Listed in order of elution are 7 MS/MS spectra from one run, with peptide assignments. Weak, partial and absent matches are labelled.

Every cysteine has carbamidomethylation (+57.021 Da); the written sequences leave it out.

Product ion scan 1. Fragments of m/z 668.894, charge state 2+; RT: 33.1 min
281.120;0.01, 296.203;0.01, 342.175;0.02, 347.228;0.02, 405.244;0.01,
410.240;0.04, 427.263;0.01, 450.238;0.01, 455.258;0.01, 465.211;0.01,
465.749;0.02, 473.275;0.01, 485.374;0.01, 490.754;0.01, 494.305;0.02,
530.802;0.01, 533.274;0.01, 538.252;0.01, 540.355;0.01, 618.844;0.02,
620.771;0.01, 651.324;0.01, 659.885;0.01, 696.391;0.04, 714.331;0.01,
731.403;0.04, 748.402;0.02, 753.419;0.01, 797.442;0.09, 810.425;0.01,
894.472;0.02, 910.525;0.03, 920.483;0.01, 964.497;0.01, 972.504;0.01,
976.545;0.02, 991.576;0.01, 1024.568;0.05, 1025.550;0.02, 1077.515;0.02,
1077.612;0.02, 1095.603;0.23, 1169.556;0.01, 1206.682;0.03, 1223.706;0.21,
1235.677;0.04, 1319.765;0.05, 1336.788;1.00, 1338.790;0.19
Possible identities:
* LKANLTTTFSIK - 99%
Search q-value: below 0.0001
Matched peaks:
281.120;0.01 "?", 296.203;0.01 "?", 342.175;0.02 "?", 347.228;0.02 "y3", 405.244;0.01 "?",
410.240;0.04 "b4-NH3", 427.263;0.01 "b4", 450.238;0.01 "?", 455.258;0.01 "?", 465.211;0.01 "?",
465.749;0.02 "?", 473.275;0.01 "?", 485.374;0.01 "?", 490.754;0.01 "?", 494.305;0.02 "y4",
530.802;0.01 "?", 533.274;0.01 "?", 538.252;0.01 "?", 540.355;0.01 "b5", 618.844;0.02 "?",
620.771;0.01 "?", 651.324;0.01 "?", 659.885;0.01 "prec-H2O²⁺", 696.391;0.04 "y6", 714.331;0.01 "?",
731.403;0.04 "?", 748.402;0.02 "?", 753.419;0.01 "?", 797.442;0.09 "y7", 810.425;0.01 "?",
894.472;0.02 "?", 910.525;0.03 "y8", 920.483;0.01 "?", 964.497;0.01 "?", 972.504;0.01 "?",
976.545;0.02 "?", 991.576;0.01 "?", 1024.568;0.05 "y9", 1025.550;0.02 "?", 1077.515;0.02 "?",
1077.612;0.02 "b10", 1095.603;0.23 "y10", 1169.556;0.01 "?", 1206.682;0.03 "y11-NH3", 1223.706;0.21 "y11",
1235.677;0.04 "?", 1319.765;0.05 "?", 1336.788;1.00 "prec", 1338.790;0.19 "?"

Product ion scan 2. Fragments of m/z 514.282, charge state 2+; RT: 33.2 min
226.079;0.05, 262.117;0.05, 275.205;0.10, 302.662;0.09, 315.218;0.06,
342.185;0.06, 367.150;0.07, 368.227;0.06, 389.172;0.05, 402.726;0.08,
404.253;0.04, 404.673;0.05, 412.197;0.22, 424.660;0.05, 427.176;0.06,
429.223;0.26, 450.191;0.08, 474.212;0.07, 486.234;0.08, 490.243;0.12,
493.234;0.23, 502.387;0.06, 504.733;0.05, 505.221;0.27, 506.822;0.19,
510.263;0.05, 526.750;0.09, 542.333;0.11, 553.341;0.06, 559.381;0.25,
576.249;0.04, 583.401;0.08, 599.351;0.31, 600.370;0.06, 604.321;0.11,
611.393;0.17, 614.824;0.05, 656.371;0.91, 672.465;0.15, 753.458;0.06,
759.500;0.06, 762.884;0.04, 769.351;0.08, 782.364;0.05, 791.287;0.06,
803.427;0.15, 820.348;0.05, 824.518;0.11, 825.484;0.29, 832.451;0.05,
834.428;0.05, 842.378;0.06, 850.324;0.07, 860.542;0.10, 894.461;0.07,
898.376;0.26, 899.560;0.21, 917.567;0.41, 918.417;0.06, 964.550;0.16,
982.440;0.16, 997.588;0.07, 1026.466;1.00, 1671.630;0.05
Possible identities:
* KNENIAPNK - 75%
Matched peaks:
226.079;0.05 "?", 262.117;0.05 "?", 275.205;0.10 "?", 302.662;0.09 "?", 315.218;0.06 "?",
342.185;0.06 "?", 367.150;0.07 "?", 368.227;0.06 "?", 389.172;0.05 "?", 402.726;0.08 "?",
404.253;0.04 "?", 404.673;0.05 "?", 412.197;0.22 "?", 424.660;0.05 "?", 427.176;0.06 "?",
429.223;0.26 "?", 450.191;0.08 "?", 474.212;0.07 "?", 486.234;0.08 "b4", 490.243;0.12 "?",
493.234;0.23 "?", 502.387;0.06 "?", 504.733;0.05 "?", 505.221;0.27 "?", 506.822;0.19 "?",
510.263;0.05 "?", 526.750;0.09 "?", 542.333;0.11 "y5", 553.341;0.06 "?", 559.381;0.25 "?",
576.249;0.04 "?", 583.401;0.08 "?", 599.351;0.31 "?", 600.370;0.06 "?", 604.321;0.11 "?",
611.393;0.17 "?", 614.824;0.05 "?", 656.371;0.91 "y6", 672.465;0.15 "?", 753.458;0.06 "?",
759.500;0.06 "?", 762.884;0.04 "?", 769.351;0.08 "?", 782.364;0.05 "?", 791.287;0.06 "?",
803.427;0.15 "?", 820.348;0.05 "?", 824.518;0.11 "?", 825.484;0.29 "?", 832.451;0.05 "?",
834.428;0.05 "?", 842.378;0.06 "?", 850.324;0.07 "?", 860.542;0.10 "?", 894.461;0.07 "?",
898.376;0.26 "?", 899.560;0.21 "?", 917.567;0.41 "?", 918.417;0.06 "?", 964.550;0.16 "?",
982.440;0.16 "?", 997.588;0.07 "?", 1026.466;1.00 "?", 1671.630;0.05 "?"

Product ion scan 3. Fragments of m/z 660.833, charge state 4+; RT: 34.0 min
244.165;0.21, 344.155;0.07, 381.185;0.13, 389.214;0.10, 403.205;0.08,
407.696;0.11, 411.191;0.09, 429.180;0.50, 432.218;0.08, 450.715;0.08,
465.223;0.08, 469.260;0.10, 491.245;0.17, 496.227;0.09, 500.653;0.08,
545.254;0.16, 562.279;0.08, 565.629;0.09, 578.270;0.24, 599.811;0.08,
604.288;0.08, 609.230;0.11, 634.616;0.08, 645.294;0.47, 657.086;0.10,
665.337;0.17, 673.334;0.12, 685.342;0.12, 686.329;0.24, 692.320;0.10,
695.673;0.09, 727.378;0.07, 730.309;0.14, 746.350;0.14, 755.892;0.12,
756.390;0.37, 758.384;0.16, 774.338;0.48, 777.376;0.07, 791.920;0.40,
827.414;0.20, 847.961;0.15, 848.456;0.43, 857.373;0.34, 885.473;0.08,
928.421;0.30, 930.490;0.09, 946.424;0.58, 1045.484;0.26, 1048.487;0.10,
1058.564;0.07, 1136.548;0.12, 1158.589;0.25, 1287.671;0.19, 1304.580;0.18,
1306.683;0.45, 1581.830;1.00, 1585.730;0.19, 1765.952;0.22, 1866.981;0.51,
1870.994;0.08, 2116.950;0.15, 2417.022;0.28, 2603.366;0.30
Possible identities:
* RGAGSDTETALAGFPHHSINTYLPK - 90%
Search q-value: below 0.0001
Matched peaks:
244.165;0.21 "y2", 344.155;0.07 "?", 381.185;0.13 "?", 389.214;0.10 "?", 403.205;0.08 "?",
407.696;0.11 "?", 411.191;0.09 "?", 429.180;0.50 "?", 432.218;0.08 "?", 450.715;0.08 "?",
465.223;0.08 "?", 469.260;0.10 "?", 491.245;0.17 "?", 496.227;0.09 "?", 500.653;0.08 "?",
545.254;0.16 "?", 562.279;0.08 "?", 565.629;0.09 "y15³⁺", 578.270;0.24 "?", 599.811;0.08 "?",
604.288;0.08 "?", 609.230;0.11 "?", 634.616;0.08 "?", 645.294;0.47 "b7", 657.086;0.10 "?",
665.337;0.17 "?", 673.334;0.12 "?", 685.342;0.12 "?", 686.329;0.24 "?", 692.320;0.10 "?",
695.673;0.09 "?", 727.378;0.07 "y12²⁺", 730.309;0.14 "?", 746.350;0.14 "?", 755.892;0.12 "y13²⁺",
756.390;0.37 "?", 758.384;0.16 "?", 774.338;0.48 "b8", 777.376;0.07 "?", 791.920;0.40 "?",
827.414;0.20 "?", 847.961;0.15 "y15²⁺", 848.456;0.43 "?", 857.373;0.34 "b9-H2O", 885.473;0.08 "?",
928.421;0.30 "b10-H2O", 930.490;0.09 "?", 946.424;0.58 "b10", 1045.484;0.26 "?", 1048.487;0.10 "?",
1058.564;0.07 "?", 1136.548;0.12 "?", 1158.589;0.25 "?", 1287.671;0.19 "?", 1304.580;0.18 "?",
1306.683;0.45 "y11", 1581.830;1.00 "y14", 1585.730;0.19 "?", 1765.952;0.22 "y16", 1866.981;0.51 "y17",
1870.994;0.08 "?", 2116.950;0.15 "?", 2417.022;0.28 "?", 2603.366;0.30 "?"

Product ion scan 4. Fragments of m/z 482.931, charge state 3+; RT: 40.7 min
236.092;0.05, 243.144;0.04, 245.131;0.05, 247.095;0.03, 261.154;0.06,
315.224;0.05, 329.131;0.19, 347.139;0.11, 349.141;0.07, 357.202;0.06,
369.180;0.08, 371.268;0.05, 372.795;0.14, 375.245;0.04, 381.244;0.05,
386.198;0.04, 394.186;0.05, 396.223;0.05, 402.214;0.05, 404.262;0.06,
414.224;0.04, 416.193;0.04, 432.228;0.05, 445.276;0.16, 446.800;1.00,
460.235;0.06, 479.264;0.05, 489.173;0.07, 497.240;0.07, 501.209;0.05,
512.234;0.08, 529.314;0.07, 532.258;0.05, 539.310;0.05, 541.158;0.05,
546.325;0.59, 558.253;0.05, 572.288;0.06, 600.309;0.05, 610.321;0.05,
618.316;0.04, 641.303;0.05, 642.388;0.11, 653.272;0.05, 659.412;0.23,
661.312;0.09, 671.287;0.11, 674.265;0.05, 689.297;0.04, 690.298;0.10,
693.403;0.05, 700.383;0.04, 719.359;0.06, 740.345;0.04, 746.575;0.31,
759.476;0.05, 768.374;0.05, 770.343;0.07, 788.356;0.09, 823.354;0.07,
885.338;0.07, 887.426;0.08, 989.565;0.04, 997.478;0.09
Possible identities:
* MNTIGGDVLTAINK - 90%
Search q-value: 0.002
Matched peaks:
236.092;0.05 "?", 243.144;0.04 "y2-H2O", 245.131;0.05 "?", 247.095;0.03 "?", 261.154;0.06 "y2",
315.224;0.05 "?", 329.131;0.19 "b3-H2O", 347.139;0.11 "b3", 349.141;0.07 "?", 357.202;0.06 "?",
369.180;0.08 "?", 371.268;0.05 "?", 372.795;0.14 "?", 375.245;0.04 "?", 381.244;0.05 "?",
386.198;0.04 "?", 394.186;0.05 "?", 396.223;0.05 "?", 402.214;0.05 "?", 404.262;0.06 "?",
414.224;0.04 "?", 416.193;0.04 "?", 432.228;0.05 "?", 445.276;0.16 "y4", 446.800;1.00 "?",
460.235;0.06 "?", 479.264;0.05 "?", 489.173;0.07 "?", 497.240;0.07 "?", 501.209;0.05 "?",
512.234;0.08 "?", 529.314;0.07 "?", 532.258;0.05 "?", 539.310;0.05 "?", 541.158;0.05 "?",
546.325;0.59 "y5", 558.253;0.05 "?", 572.288;0.06 "?", 600.309;0.05 "?", 610.321;0.05 "?",
618.316;0.04 "?", 641.303;0.05 "?", 642.388;0.11 "y6-NH3", 653.272;0.05 "?", 659.412;0.23 "y6",
661.312;0.09 "?", 671.287;0.11 "b7-H2O", 674.265;0.05 "?", 689.297;0.04 "b7", 690.298;0.10 "?",
693.403;0.05 "?", 700.383;0.04 "?", 719.359;0.06 "?", 740.345;0.04 "?", 746.575;0.31 "?",
759.476;0.05 "?", 768.374;0.05 "?", 770.343;0.07 "b8-H2O", 788.356;0.09 "b8", 823.354;0.07 "?",
885.338;0.07 "?", 887.426;0.08 "?", 989.565;0.04 "?", 997.478;0.09 "?"

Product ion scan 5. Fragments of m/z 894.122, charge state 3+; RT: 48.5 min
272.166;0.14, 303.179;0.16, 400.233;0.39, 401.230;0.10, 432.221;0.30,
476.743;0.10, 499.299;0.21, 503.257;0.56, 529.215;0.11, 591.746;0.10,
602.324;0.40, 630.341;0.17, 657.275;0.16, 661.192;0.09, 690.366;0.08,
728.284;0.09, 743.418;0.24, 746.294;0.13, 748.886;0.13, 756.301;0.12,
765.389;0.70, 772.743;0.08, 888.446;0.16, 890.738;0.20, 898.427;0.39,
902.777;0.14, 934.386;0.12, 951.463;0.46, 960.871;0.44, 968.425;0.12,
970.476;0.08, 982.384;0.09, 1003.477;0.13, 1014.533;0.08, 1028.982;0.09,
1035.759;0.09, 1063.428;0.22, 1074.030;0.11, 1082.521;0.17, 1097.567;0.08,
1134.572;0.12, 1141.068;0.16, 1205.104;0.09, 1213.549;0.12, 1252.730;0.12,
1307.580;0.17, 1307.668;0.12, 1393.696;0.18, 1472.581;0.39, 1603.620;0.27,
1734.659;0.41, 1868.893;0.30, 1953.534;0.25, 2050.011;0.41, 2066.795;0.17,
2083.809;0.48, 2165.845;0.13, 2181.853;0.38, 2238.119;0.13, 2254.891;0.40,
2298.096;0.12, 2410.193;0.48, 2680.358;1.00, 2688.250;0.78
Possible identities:
* VADKPIEIMYFSTGNEAALMVQPR - 90%
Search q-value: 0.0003
Matched peaks:
272.166;0.14 "?", 303.179;0.16 "?", 400.233;0.39 "y3", 401.230;0.10 "?", 432.221;0.30 "?",
476.743;0.10 "?", 499.299;0.21 "y4", 503.257;0.56 "?", 529.215;0.11 "?", 591.746;0.10 "?",
602.324;0.40 "?", 630.341;0.17 "y5", 657.275;0.16 "?", 661.192;0.09 "?", 690.366;0.08 "?",
728.284;0.09 "?", 743.418;0.24 "y6", 746.294;0.13 "?", 748.886;0.13 "?", 756.301;0.12 "?",
765.389;0.70 "?", 772.743;0.08 "?", 888.446;0.16 "prec-NH3³⁺", 890.738;0.20 "?", 898.427;0.39 "b16²⁺",
902.777;0.14 "?", 934.386;0.12 "?", 951.463;0.46 "?", 960.871;0.44 "?", 968.425;0.12 "?",
970.476;0.08 "?", 982.384;0.09 "?", 1003.477;0.13 "?", 1014.533;0.08 "y9", 1028.982;0.09 "y18²⁺",
1035.759;0.09 "?", 1063.428;0.22 "?", 1074.030;0.11 "?", 1082.521;0.17 "b20-H2O²⁺", 1097.567;0.08 "?",
1134.572;0.12 "?", 1141.068;0.16 "b21²⁺", 1205.104;0.09 "b22²⁺", 1213.549;0.12 "?", 1252.730;0.12 "?",
1307.580;0.17 "?", 1307.668;0.12 "b11", 1393.696;0.18 "?", 1472.581;0.39 "?", 1603.620;0.27 "?",
1734.659;0.41 "?", 1868.893;0.30 "?", 1953.534;0.25 "?", 2050.011;0.41 "?", 2066.795;0.17 "?",
2083.809;0.48 "?", 2165.845;0.13 "?", 2181.853;0.38 "?", 2238.119;0.13 "?", 2254.891;0.40 "?",
2298.096;0.12 "?", 2410.193;0.48 "?", 2680.358;1.00 "prec", 2688.250;0.78 "?"

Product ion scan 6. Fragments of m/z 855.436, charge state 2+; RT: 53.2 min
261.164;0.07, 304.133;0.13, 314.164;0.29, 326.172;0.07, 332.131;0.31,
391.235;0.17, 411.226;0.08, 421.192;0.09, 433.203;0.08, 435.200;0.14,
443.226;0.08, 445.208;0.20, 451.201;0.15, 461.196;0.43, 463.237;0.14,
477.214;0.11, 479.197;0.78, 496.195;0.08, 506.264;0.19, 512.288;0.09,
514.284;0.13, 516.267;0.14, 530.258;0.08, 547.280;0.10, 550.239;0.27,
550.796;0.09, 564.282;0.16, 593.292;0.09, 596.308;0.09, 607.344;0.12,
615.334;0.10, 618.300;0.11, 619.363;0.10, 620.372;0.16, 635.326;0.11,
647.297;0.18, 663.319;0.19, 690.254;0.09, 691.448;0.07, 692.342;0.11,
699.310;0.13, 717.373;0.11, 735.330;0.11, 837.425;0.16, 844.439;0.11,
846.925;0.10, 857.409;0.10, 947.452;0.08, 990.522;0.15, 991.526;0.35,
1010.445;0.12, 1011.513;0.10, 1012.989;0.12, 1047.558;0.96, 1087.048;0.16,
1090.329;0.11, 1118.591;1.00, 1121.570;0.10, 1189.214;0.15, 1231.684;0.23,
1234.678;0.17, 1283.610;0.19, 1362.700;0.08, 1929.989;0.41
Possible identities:
* EAMFIAGGTNLVDLMK - 90%
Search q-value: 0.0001
Matched peaks:
261.164;0.07 "?", 304.133;0.13 "a3", 314.164;0.29 "?", 326.172;0.07 "?", 332.131;0.31 "b3",
391.235;0.17 "y3", 411.226;0.08 "?", 421.192;0.09 "?", 433.203;0.08 "?", 435.200;0.14 "?",
443.226;0.08 "?", 445.208;0.20 "?", 451.201;0.15 "a4", 461.196;0.43 "?", 463.237;0.14 "internal-AMFI",
477.214;0.11 "?", 479.197;0.78 "b4", 496.195;0.08 "?", 506.264;0.19 "y4", 512.288;0.09 "?",
514.284;0.13 "?", 516.267;0.14 "?", 530.258;0.08 "?", 547.280;0.10 "?", 550.239;0.27 "?",
550.796;0.09 "y11-H2O²⁺", 564.282;0.16 "?", 593.292;0.09 "?", 596.308;0.09 "?", 607.344;0.12 "y12-H2O²⁺",
615.334;0.10 "?", 618.300;0.11 "?", 619.363;0.10 "?", 620.372;0.16 "?", 635.326;0.11 "a6",
647.297;0.18 "?", 663.319;0.19 "b6", 690.254;0.09 "?", 691.448;0.07 "?", 692.342;0.11 "?",
699.310;0.13 "?", 717.373;0.11 "?", 735.330;0.11 "?", 837.425;0.16 "?", 844.439;0.11 "?",
846.925;0.10 "prec-NH3²⁺", 857.409;0.10 "?", 947.452;0.08 "?", 990.522;0.15 "y9", 991.526;0.35 "?",
1010.445;0.12 "?", 1011.513;0.10 "?", 1012.989;0.12 "?", 1047.558;0.96 "y10", 1087.048;0.16 "?",
1090.329;0.11 "?", 1118.591;1.00 "y11", 1121.570;0.10 "?", 1189.214;0.15 "?", 1231.684;0.23 "y12",
1234.678;0.17 "?", 1283.610;0.19 "?", 1362.700;0.08 "?", 1929.989;0.41 "?"

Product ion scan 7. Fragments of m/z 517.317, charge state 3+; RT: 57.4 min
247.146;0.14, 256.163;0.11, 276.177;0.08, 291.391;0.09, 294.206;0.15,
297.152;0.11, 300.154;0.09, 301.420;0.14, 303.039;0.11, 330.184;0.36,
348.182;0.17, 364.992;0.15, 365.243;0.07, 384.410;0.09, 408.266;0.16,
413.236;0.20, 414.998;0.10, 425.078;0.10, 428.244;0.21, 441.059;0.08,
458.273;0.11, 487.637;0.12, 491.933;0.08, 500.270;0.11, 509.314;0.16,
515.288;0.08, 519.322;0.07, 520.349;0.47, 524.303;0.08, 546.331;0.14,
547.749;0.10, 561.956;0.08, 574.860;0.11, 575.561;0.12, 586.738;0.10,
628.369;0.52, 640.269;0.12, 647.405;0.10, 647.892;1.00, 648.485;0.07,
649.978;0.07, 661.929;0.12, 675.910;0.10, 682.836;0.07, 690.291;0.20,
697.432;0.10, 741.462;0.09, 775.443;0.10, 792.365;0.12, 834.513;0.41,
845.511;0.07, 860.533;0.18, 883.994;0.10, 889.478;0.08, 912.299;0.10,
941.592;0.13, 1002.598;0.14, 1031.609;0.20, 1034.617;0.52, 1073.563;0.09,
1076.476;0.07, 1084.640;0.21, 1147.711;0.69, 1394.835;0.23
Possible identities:
* GVVFISIADKLLFK - 90%
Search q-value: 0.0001
Matched peaks:
247.146;0.14 "?", 256.163;0.11 "b3", 276.177;0.08 "?", 291.391;0.09 "?", 294.206;0.15 "?",
297.152;0.11 "?", 300.154;0.09 "internal-IAD", 301.420;0.14 "?", 303.039;0.11 "?", 330.184;0.36 "?",
348.182;0.17 "?", 364.992;0.15 "?", 365.243;0.07 "?", 384.410;0.09 "?", 408.266;0.16 "?",
413.236;0.20 "?", 414.998;0.10 "?", 425.078;0.10 "?", 428.244;0.21 "?", 441.059;0.08 "?",
458.273;0.11 "?", 487.637;0.12 "?", 491.933;0.08 "?", 500.270;0.11 "?", 509.314;0.16 "?",
515.288;0.08 "?", 519.322;0.07 "?", 520.349;0.47 "y4", 524.303;0.08 "?", 546.331;0.14 "?",
547.749;0.10 "?", 561.956;0.08 "?", 574.860;0.11 "?", 575.561;0.12 "?", 586.738;0.10 "?",
628.369;0.52 "?", 640.269;0.12 "?", 647.405;0.10 "?", 647.892;1.00 "y11²⁺", 648.485;0.07 "?",
649.978;0.07 "?", 661.929;0.12 "?", 675.910;0.10 "?", 682.836;0.07 "?", 690.291;0.20 "?",
697.432;0.10 "y12²⁺", 741.462;0.09 "?", 775.443;0.10 "?", 792.365;0.12 "?", 834.513;0.41 "y7",
845.511;0.07 "?", 860.533;0.18 "?", 883.994;0.10 "?", 889.478;0.08 "?", 912.299;0.10 "?",
941.592;0.13 "?", 1002.598;0.14 "?", 1031.609;0.20 "?", 1034.617;0.52 "y9", 1073.563;0.09 "?",
1076.476;0.07 "?", 1084.640;0.21 "?", 1147.711;0.69 "y10", 1394.835;0.23 "?"

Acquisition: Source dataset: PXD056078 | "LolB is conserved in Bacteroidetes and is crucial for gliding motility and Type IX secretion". The sample under study is from Flavobacterium johnsoniae. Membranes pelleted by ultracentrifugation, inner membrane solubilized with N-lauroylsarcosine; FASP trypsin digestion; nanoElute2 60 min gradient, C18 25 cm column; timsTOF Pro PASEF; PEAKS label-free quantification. Proteolysis: trypsin. Spectrometer: timsTOF Pro.